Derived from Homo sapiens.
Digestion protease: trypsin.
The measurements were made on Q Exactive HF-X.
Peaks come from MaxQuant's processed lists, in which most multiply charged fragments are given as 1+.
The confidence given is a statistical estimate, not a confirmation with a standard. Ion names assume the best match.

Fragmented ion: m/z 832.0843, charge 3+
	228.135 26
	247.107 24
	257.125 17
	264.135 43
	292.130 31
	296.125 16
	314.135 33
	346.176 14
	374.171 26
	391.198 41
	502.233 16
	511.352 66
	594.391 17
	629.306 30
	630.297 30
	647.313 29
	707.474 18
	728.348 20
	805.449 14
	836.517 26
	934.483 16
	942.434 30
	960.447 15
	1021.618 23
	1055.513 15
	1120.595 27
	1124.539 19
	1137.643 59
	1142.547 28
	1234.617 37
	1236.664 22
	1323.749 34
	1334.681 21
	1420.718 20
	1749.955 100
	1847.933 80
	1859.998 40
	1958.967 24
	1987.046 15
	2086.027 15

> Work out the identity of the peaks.
511.35 y4
805.45 y6 +LT(ph)
1120.60 y9 +SVE
1334.68 y11 +VD
1847.93 y16
292.13 b2 +QY
391.20 b3 +V
647.31 b5 +QQ
960.45 b8 +PTD
594.39 y5-H3PO4
707.47 y6-H3PO4
836.52 y7-H3PO4
1137.64 y10-H3PO4
1323.75 y12-H3PO4
1749.96 y16-H3PO4
1958.97 y17-NH3
2086.03 y18-H2O
374.17 b3-NH3
502.23 b4-NH3
629.31 b5-H2O
942.43 b8-H2O
1055.51 b9-H2O
1142.55 b10-H2O
264.14 a2
228.14 internal VQ
257.13 internal QQ
296.13 internal PTD-H2O
314.14 internal PTD

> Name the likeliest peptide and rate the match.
{"QYVQQPTDLSVDSVELT(ph)PMK(+4)K(+4)": "99%"}

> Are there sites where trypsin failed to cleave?
Missed sites: 0.